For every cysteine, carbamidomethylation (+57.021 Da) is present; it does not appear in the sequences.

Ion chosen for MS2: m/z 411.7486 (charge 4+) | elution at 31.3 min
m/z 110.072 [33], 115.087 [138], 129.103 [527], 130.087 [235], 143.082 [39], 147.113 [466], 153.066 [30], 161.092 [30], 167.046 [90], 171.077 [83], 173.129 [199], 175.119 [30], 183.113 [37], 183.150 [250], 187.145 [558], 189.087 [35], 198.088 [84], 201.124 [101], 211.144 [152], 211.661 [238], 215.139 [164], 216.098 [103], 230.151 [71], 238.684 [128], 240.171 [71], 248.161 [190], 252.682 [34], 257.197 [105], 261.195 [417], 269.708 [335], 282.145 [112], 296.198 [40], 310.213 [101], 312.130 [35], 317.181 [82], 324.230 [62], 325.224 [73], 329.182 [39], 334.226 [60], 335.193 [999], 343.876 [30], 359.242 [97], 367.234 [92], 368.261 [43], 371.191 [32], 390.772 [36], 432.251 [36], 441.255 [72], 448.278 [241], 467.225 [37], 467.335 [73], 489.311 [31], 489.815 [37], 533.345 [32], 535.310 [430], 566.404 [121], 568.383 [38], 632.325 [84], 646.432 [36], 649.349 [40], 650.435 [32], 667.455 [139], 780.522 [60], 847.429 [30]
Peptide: KKPIVTINTNSISTK, 99%
Modifications: none; Molecular formula: C72H130N20O23; Theoretical neutral mass: 1642.9618 Da; Precursor error: +2.1 ppm; From protein: Zinc finger MYM-type protein 4 (ZMYM4, Q5VZL5); Order taken from the database: P3-I4, N8-T9
Assigned peaks: {"b2²⁺": 129.103, "y1-NH3": 130.087, "y1": 147.113, "internal-ST-CO": 161.092, "internal-ST-H2O": 171.077, "internal-VT-CO": 173.129, "internal-VT-H2O": 183.113, "internal-PI-CO": 183.150, "internal-TI-CO": 187.145, "internal-ST": 189.087, "internal-NT-H2O": 198.088, "internal-VT": 201.124, "internal-PI": 211.144, "internal-TI": 215.139, "internal-NT": 216.098, "y2-H2O": 230.151, "b2-NH3": 240.171, "y2": 248.161, "b2": 257.197, "internal-PIV": 310.213, "y3-H2O": 317.181, "b6-H2O²⁺": 325.224, "internal-TIN": 329.182, "b6²⁺": 334.226, "y3": 335.193, "b7²⁺": 390.772, "y4": 448.278, "b4": 467.335, "b9-H2O²⁺": 489.311, "b9-H2O²⁺ iso1": 489.815, "y5": 535.310, "b5": 566.404, "y6-NH3": 632.325, "y6": 649.349, "b6": 667.455}

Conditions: The sample was prepared from Homo sapiens. Digested with trypsin. Fragmentation was done with HCD.